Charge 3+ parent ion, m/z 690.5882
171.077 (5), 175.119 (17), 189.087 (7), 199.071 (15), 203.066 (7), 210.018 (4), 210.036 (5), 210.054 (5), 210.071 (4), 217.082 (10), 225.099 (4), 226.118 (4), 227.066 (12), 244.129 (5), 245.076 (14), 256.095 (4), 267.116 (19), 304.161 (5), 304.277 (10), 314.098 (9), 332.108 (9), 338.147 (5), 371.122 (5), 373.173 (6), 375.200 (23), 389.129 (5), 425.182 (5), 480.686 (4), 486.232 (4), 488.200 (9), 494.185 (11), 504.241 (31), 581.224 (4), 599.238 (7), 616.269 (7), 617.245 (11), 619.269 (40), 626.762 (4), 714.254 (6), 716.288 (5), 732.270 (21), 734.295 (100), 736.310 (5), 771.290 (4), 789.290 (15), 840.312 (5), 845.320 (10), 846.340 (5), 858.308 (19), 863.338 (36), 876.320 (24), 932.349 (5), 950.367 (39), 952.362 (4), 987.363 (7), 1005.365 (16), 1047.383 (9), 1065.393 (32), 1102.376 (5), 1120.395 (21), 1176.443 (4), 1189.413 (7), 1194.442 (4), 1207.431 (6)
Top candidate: KDEDEDGSEDSEDDEAER
Estimated confidence: very strong, 99%
Next best: none close
Formula: C77H116N22O45; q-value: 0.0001; Measured neutral mass: 2068.743 Da
Identified fragments:
ion	m/z
y1	175.12
SE-CO internal	189.09
SE-H2O internal	199.07
DS internal	203.07
SE internal	217.08
b2-H2O	226.12
DE-H2O internal	227.07
b2	244.13
DE internal	245.08
y2	304.16
SED-H2O internal	314.10
SED internal	332.11
b3	373.17
y3	375.20
EDGS internal	389.13
y4-H2O	486.23
b4	488.20
b9-H2O²⁺	494.19
y4	504.24
b5-H2O	599.24
b5	617.25
y5	619.27
b6-H2O	714.25
y6-H2O	716.29
b6	732.27
y6	734.30
b7	789.29
y7-H2O	845.32
b8-H2O	858.31
y7	863.34
b8	876.32
y8	950.37
b9-H2O	987.36
b9	1005.37
y9-H2O	1047.38
y9	1065.39
b10-H2O	1102.38
b10	1120.40
b11-H2O	1189.41
y10	1194.44
b11	1207.43

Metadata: The sample derives from Toxoplasma gondii GT1. Proteolytic enzyme: trypsin. The mass spectrometer used for acquisition was Q Exactive.